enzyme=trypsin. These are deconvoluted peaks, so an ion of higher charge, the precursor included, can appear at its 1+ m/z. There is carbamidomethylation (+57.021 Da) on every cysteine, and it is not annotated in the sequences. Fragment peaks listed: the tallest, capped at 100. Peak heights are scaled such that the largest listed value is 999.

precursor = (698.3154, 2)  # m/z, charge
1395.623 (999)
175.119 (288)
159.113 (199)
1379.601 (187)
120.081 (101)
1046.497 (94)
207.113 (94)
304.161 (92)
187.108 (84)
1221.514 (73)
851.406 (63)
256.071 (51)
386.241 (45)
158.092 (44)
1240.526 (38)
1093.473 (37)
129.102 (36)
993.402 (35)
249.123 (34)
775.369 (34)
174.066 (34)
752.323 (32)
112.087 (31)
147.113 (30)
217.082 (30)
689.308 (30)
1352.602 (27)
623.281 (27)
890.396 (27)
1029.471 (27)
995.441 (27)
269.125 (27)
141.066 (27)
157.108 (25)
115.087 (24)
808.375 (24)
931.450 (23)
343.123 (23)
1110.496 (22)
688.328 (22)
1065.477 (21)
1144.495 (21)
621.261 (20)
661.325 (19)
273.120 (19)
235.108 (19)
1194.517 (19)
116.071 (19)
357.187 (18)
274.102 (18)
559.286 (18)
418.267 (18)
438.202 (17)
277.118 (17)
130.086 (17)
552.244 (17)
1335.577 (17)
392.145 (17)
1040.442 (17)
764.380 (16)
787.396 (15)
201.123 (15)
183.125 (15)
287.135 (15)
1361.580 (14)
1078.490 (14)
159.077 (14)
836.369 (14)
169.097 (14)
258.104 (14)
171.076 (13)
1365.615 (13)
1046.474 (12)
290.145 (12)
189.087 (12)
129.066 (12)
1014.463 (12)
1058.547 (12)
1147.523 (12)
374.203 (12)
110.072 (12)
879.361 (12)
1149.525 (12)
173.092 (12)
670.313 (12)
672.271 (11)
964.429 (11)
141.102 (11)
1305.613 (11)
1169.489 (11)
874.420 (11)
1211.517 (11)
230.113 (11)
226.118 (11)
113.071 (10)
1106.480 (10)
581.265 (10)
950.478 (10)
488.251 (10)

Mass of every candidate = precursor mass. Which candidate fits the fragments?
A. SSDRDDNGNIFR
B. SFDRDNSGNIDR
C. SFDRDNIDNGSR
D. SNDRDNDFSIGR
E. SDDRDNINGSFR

(B)

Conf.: high, 99%
Identified fragments: 112.087 [Imm-R-NH3], 120.081 [Imm-F], 157.108 [y1-H2O], 158.092 [y1-NH3], 175.119 [y1], 207.113 [a2], 235.108 [b2], 273.120 [y2-NH3], 290.145 [y2], 581.265 [y10(2+)], 621.261 [b5], 661.325 [y6], 689.308 [precursor-H2O(2+)], 775.369 [y7], 879.361 [b8], 890.396 [y8], 993.402 [b9], 1029.471 [y9-NH3], 1046.497 [y9], 1078.490 [a10], 1106.480 [b10], 1144.495 [y10-NH3], 1221.514 [b11], 1395.623 [precursor]